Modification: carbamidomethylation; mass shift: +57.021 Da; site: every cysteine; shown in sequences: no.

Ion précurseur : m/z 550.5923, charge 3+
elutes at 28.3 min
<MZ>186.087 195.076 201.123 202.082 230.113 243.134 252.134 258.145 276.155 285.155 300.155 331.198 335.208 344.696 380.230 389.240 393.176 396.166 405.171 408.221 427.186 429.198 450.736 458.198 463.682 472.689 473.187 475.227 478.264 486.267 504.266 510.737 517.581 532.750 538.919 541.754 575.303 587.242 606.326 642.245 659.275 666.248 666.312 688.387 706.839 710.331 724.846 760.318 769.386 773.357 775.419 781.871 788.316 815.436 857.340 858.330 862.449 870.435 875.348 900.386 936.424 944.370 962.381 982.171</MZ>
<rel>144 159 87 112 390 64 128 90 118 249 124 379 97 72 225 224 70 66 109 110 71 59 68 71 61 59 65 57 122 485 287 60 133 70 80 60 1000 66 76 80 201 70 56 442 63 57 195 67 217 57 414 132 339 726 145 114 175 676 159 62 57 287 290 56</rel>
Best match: SNERGDESSLADLEK - 99%
Precursor mass error: +0.6 ppm
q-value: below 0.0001
Organism: Chaetomium thermophilum
Precursor neutral mass: 1648.755 Da
Residues the ladder does not order: E3-D6, E14-K15
Fragment matches:
y5: 575.303
y6: 688.387
y7: 775.419
b7: 788.316
b9: 962.381
b9-H2O: 944.370
y4: 504.266
y3: 389.240
b6: 659.275
y13^2+: 724.846
y8: 862.449
b8: 875.348
b8-H2O: 857.340
y14^2+: 781.871
int. LAD: 300.155
y2: 276.155
b2: 202.082
y2-H2O: 258.145
int. SL: 201.123
b6-NH3: 642.245
y6^2+: 344.696
int. ERGD: 458.198
a7: 760.318
b9-H2O^2+ isotope: 473.187
int. LE: 243.134
b9-H2O^2+: 472.689
int. ADLE: 429.198
y14-NH3^2+: 773.357

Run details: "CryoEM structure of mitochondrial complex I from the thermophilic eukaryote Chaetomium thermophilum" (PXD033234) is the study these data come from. Species of origin: Thermochaetoides thermophila. Experimental condition: material: purified mitochondrial complex I. Proteolysis was carried out with trypsin. Instrument = Orbitrap Fusion Lumos; fragmentation = HCD.